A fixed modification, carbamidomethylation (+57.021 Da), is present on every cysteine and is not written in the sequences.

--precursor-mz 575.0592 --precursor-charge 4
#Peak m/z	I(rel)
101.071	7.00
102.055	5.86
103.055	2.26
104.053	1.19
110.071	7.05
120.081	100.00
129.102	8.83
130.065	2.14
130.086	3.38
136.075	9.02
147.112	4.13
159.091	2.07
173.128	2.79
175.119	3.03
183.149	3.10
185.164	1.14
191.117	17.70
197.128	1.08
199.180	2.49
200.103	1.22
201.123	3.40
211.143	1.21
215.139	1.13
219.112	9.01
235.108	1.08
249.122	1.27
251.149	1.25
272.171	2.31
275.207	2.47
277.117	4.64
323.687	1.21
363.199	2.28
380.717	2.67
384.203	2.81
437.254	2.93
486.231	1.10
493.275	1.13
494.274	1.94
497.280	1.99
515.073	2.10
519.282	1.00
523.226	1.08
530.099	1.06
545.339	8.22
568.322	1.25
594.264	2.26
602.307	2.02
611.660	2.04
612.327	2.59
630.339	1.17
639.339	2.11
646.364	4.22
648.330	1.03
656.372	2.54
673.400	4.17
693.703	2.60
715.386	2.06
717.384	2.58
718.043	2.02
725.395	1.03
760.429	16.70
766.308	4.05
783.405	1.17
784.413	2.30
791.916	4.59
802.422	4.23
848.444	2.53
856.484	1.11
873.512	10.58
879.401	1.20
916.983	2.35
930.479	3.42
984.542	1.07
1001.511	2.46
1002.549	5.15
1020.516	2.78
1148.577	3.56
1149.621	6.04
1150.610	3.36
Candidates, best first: {"FAFVHISFAQFELSQGNVKK": 0.99}
Calculated monoisotopic mass: 2296.2004 Da
Precursor mass error: +3.2 ppm
Precursor neutral mass: 2296.208 Da
Order taken from the database: F3-V4, F8-A9, G16-V18
Interpreted peaks:
101.071  immonium Q
102.055  immonium E
110.071  immonium H
120.081  immonium F
129.102  y1-H2O
130.086  y1-NH3
147.112  y1
173.128  internal IS-CO
191.117  a2
200.103  internal AQ
201.123  internal IS
219.112  b2
235.108  internal SF
249.122  internal FE-CO
251.149  internal HI
275.207  y2
277.117  internal FE
380.717  y7^2+
384.203  internal FVH
437.254  y8^2+
545.339  y5
602.307  b5
611.660  y16^3+
630.339  y11-H2O^2+
639.339  y11^2+
648.330  b11^2+
656.372  y6-NH3
673.400  y6
693.703  y18^3+
715.386  b6
717.384  y19^3+
760.429  y7
783.405  y14-NH3^2+
784.413  b7-H2O
791.916  y14^2+
802.422  b7
848.444  y15^2+
856.484  y8-NH3
873.512  y8
916.983  y16^2+
984.542  y9-H2O
1002.549  y9
1020.516  b9
1148.577  b10
1149.621  y10

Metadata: The sample material stems from Homo sapiens. Sample details: extract: K-GG peptide immunoprecipitation; dose: 10 mg protein input. The peptides come from proteins digested with trypsin. Dissociation method: HCD.